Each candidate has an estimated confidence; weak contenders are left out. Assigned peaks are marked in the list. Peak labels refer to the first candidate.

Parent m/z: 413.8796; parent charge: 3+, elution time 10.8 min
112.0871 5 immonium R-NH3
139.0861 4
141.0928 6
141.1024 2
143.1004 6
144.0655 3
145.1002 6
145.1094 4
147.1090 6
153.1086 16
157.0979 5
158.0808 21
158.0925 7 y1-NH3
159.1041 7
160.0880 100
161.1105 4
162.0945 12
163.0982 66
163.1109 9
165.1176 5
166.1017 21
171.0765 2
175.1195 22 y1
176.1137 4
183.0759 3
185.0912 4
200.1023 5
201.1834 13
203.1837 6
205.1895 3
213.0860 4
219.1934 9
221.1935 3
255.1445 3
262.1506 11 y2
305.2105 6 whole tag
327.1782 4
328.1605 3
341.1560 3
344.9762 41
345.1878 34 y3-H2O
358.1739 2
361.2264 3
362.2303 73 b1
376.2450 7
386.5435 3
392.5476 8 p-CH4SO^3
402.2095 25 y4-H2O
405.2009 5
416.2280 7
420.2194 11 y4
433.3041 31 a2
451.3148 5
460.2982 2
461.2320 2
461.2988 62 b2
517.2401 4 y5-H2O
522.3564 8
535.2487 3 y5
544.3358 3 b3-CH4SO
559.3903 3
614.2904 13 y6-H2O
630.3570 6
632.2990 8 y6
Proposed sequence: (itraq8)-GVM(ox)PDGTSR
Conf.: almost certain, 99%
Precursor mass error: -5.0 ppm
Matched intensity: 41%
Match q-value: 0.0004
From protein: S-(hydroxymethyl)glutathione dehydrogenase (MAE_21280, B0JFU5)
Protein positions: 116-124
Protein's organism: Microcystis aeruginosa
Measured neutral mass: 1238.617 Da
Order taken from the database: G6-T7

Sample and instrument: The sample under study is from Microcystis aeruginosa. The sample: strain: FACHB-905; material: cells; medium: BG-11 with varied phosphorus; time: 7 days; mixed conditions: phosphorus 5.4 mg/L (2 replicates), 0.054 mg/L (3 replicates), 0 mg/L (3 replicates); fraction: SCX fraction 5. Protein cleavage by trypsin. Instrument used: Q Exactive HF. Fragmentation used: HCD.